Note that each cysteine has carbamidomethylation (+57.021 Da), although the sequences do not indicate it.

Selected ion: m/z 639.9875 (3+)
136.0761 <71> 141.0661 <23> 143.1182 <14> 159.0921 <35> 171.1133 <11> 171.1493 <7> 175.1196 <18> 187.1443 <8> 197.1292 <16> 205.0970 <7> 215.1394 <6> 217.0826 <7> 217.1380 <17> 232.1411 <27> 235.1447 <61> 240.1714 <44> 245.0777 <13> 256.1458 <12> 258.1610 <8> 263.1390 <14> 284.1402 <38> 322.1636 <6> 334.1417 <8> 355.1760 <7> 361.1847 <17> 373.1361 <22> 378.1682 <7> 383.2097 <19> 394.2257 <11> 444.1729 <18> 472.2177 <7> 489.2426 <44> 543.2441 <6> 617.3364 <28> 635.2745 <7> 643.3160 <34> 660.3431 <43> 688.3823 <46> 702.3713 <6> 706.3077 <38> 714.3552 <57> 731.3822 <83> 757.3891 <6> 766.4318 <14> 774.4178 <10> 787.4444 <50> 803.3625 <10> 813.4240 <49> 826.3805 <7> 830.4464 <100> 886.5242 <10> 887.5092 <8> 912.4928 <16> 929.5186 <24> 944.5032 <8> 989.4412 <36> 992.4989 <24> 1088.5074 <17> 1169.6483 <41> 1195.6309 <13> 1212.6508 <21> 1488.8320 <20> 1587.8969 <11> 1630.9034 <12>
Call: YVDEQAPWVVAK[+43.0058]QEGR
Confidence: probable, 90%
Mods: carbamylation on K12 | Elemental formula: C85H128N24O27 | Theoretical neutral mass: 1916.9381 Da | Matched intensity: 69% | Backbone bonds with an ion: 13 of 15 | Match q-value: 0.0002
Fragment annotation:
* 175.1196 = y1+
* 232.1411 = y2+
* 361.1847 = y3+
* 489.2426 = y4+
* 660.3431 = y5+
* 731.3822 = y6+
* 830.4464 = y7+
* 929.5186 = y8+
* 1212.6508 = y10+
* 263.1390 = b2+
* 378.1682 = b3+
* 635.2745 = b5+
* 706.3077 = b6+
* 803.3625 = b7+
* 989.4412 = b8+
* 1088.5074 = b9+
* 472.2177 = y4-NH3+
* 643.3160 = y5-NH3+
* 322.1636 = y5-NH3++
* 714.3552 = y6-NH3+
* 813.4240 = y7-NH3+
* 912.4928 = y8-NH3+
* 1195.6309 = y10-NH3+
* 235.1447 = a2+
* 143.1182 = internal-VA-CO
* 171.1133 = internal-VA
* 217.0826 = internal-DE-CO
* 245.0777 = internal-DE
* 256.1458 = internal-PW-CO
* 284.1402 = internal-PW
* 355.1760 = internal-APW
* 373.1361 = internal-DEQ
* 383.2097 = internal-PWV
* 444.1729 = internal-DEQA
* 136.0761 = Y immonium
* 159.0921 = W immonium

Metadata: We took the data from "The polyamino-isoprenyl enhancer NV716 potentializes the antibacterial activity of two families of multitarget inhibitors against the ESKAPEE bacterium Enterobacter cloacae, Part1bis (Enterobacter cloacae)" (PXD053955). This sample is of Enterobacter cloacae origin. The sample: strain: ATCC 23355; material: cell lysate; extract: streptavidin enrichment of click-labelled proteins. Protease used: trypsin. These spectra were measured on Q Exactive Plus. Peaks come from MaxQuant's processed lists, in which most multiply charged fragments are given as 1+.